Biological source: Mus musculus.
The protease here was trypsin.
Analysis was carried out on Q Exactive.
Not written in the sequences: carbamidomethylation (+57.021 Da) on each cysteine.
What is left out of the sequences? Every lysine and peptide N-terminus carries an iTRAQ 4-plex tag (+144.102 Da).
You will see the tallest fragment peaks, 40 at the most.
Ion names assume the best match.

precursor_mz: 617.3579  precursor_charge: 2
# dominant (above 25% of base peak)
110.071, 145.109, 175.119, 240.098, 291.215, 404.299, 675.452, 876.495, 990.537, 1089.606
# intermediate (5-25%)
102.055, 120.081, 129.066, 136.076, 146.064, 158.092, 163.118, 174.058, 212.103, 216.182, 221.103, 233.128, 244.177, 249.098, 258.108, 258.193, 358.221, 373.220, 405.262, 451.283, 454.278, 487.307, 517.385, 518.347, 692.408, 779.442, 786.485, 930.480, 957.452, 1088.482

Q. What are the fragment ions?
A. [(175.12, "y1"), (692.41, "y6"), (779.44, "y7"), (876.50, "y8"), (990.54, "y9"), (244.18, "b1"), (358.22, "b2"), (158.09, "y1-NH3"), (216.18, "a1"), (120.08, "imm F"), (145.11, "tag ion")]

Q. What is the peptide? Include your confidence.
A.
1) VNPSGTVLFR - secure

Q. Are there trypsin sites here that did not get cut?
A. No site was missed.